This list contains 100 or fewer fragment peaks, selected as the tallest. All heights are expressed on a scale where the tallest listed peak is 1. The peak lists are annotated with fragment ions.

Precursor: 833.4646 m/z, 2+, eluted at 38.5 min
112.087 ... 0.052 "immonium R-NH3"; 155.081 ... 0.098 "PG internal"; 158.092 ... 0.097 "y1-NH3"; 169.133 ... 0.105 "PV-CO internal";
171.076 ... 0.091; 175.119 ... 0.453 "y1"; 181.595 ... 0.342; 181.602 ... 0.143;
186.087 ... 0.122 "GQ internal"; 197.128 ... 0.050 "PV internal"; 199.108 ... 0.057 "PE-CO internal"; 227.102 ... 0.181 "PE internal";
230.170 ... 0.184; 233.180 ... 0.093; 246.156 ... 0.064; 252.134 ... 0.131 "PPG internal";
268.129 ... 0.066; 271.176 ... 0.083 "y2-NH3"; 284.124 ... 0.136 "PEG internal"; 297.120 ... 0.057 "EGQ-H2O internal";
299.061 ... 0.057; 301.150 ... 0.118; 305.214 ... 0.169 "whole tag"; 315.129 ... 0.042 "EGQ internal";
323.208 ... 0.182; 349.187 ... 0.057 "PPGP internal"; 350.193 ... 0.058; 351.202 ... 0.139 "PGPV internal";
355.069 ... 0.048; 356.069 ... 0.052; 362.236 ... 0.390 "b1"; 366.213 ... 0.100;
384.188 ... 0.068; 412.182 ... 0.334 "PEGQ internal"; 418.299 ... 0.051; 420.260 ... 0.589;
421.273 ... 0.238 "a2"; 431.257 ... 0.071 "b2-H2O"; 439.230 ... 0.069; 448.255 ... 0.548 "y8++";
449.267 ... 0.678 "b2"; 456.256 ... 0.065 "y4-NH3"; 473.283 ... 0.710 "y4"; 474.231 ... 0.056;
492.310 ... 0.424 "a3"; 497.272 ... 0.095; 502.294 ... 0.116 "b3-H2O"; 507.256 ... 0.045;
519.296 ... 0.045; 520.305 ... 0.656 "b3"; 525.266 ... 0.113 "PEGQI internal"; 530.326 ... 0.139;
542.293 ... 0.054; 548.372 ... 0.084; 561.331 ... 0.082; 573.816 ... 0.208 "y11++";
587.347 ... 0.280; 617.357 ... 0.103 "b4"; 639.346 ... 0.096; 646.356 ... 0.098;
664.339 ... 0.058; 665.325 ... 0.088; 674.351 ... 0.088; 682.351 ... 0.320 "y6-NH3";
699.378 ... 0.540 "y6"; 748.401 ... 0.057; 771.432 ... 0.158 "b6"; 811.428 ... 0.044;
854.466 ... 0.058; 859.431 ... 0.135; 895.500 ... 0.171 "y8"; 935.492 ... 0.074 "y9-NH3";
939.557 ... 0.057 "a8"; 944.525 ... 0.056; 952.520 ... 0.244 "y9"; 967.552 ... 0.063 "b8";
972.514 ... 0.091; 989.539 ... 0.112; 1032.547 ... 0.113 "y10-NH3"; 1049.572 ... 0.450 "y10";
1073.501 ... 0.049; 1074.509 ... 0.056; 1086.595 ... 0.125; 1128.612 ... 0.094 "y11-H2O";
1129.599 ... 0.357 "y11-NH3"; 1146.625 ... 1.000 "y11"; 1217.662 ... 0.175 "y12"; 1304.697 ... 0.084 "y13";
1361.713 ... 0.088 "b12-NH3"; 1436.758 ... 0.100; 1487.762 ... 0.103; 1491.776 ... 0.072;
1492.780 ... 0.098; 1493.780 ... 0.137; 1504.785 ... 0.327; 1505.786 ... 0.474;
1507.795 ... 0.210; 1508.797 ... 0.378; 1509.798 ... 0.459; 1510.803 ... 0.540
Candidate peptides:
1) [TMTpro]-GSAPPGPVPEGQIR: 99%
Modifications: a TMTpro tag on the N-terminus; Elemental formula: C67[13C]7H121N19[15N]2O22; Monoisotopic mass: 1664.9171 Da; Mass error: -1.4 ppm; Share of listed intensity explained: 59%; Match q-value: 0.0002; Species: Mus musculus; Residues the ladder does not order: P7-V8, P9-E10, G11-I13

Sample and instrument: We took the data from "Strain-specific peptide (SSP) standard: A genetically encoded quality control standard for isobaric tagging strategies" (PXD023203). The sample under study is from Mus musculus. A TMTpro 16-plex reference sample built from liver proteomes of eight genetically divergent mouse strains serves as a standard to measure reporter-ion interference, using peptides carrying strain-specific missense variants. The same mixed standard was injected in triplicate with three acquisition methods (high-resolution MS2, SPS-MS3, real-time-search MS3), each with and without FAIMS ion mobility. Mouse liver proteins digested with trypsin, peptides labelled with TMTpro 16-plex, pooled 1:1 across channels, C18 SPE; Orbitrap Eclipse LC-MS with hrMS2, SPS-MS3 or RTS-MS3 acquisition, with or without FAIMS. The sample: material: liver; mixed channels: liver from 8 mouse strains (129S1/SvImJ, A/J, C57BL/6J, CAST/EiJ, NOD/ShiLtJ, NZO/HlLtJ, PWK/PhJ, WSB/EiJ). Protease used: trypsin. Instrument = Orbitrap Eclipse; fragmentation = HCD.